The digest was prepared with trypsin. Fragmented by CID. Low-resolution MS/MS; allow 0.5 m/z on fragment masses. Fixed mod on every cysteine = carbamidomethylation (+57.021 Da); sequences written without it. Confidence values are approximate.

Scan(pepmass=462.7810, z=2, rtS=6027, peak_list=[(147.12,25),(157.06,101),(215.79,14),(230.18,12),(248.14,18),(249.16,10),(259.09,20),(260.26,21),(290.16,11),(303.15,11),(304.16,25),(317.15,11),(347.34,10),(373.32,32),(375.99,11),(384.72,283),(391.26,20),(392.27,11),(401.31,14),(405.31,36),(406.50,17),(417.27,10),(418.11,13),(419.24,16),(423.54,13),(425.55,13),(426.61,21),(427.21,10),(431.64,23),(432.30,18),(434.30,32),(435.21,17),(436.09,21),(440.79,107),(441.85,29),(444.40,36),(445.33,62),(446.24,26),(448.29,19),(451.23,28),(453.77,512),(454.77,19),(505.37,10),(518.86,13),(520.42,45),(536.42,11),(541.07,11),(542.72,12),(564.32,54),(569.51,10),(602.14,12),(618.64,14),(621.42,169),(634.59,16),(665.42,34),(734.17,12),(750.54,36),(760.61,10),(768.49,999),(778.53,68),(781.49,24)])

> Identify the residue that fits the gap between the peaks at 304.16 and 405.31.
A gap of 101.15 fits threonine (T), residue mass 101.05.

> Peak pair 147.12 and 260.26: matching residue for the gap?
The difference is 113.14, which corresponds to leucine or isoleucine (L/I), residue mass 113.08.

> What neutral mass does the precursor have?
Neutral mass: 923.547 Da; formula: (m/z − 1.00728) × 2.

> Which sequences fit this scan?
#1 GVFTFIIK - 0.99

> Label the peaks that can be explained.
y1 147.12
b2 157.06
y2 260.26
b3 304.16
y3 373.32
y6^2 384.72
b4 405.31
y7^2 434.30
p-H2O^2 453.77
y4 520.42
y5 621.42
b6 665.42
y6 768.49
b7 778.53

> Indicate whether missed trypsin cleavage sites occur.
Zero.